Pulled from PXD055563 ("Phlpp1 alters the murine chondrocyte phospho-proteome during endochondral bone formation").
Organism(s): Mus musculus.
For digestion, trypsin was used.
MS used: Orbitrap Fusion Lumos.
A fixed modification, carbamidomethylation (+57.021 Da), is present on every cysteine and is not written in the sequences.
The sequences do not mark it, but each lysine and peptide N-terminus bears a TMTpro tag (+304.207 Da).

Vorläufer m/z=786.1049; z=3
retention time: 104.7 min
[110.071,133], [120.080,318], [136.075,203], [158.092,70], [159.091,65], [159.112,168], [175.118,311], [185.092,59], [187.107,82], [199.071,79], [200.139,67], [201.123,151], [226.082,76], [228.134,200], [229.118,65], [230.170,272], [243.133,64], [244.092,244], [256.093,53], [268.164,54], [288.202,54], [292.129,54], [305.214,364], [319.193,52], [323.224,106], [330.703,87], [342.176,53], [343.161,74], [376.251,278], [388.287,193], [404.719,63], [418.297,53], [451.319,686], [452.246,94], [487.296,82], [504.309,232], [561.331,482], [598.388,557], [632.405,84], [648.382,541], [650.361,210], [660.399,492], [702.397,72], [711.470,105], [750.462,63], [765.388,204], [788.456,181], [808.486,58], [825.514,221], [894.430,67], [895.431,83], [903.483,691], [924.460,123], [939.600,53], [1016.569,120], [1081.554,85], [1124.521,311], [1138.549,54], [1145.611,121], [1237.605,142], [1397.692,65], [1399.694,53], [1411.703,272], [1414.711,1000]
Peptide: AQGVQDLEGTDLNLFK
Chance of being right: 99%
PTMs: only the fixed ones; Share of listed intensity explained: 43%; Protein: Proheparin-binding EGF-like growth factor (Hbegf, Q06186); Species: Mus musculus
Annotated peaks:
[110.071,133] ?, [120.080,318] Imm-F, [136.075,203] ?, [158.092,70] ?, [159.091,65] ?, [159.112,168] ?, [175.118,311] ?, [185.092,59] ?, [187.107,82] ?, [199.071,79] ?, [200.139,67] ?, [201.123,151] ?, [226.082,76] ?, [228.134,200] ?, [229.118,65] ?, [230.170,272] ?, [243.133,64] ?, [244.092,244] ?, [256.093,53] ?, [268.164,54] ?, [288.202,54] ?, [292.129,54] ?, [305.214,364] intact tag, [319.193,52] ?, [323.224,106] ?, [330.703,87] ?, [342.176,53] ?, [343.161,74] VQD internal, [376.251,278] b1, [388.287,193] ?, [404.719,63] ?, [418.297,53] ?, [451.319,686] y1, [452.246,94] ?, [487.296,82] ?, [504.309,232] b2, [561.331,482] b3, [598.388,557] y2, [632.405,84] a4, [648.382,541] ?, [650.361,210] ?, [660.399,492] b4, [702.397,72] ?, [711.470,105] y3, [750.462,63] ?, [765.388,204] ?, [788.456,181] b5, [808.486,58] y4-NH3, [825.514,221] y4, [894.430,67] ?, [895.431,83] ?, [903.483,691] b6, [924.460,123] ?, [939.600,53] ?, [1016.569,120] b7, [1081.554,85] ?, [1124.521,311] ?, [1138.549,54] ?, [1145.611,121] b8, [1237.605,142] ?, [1397.692,65] ?, [1399.694,53] ?, [1411.703,272] ?, [1414.711,1000] ?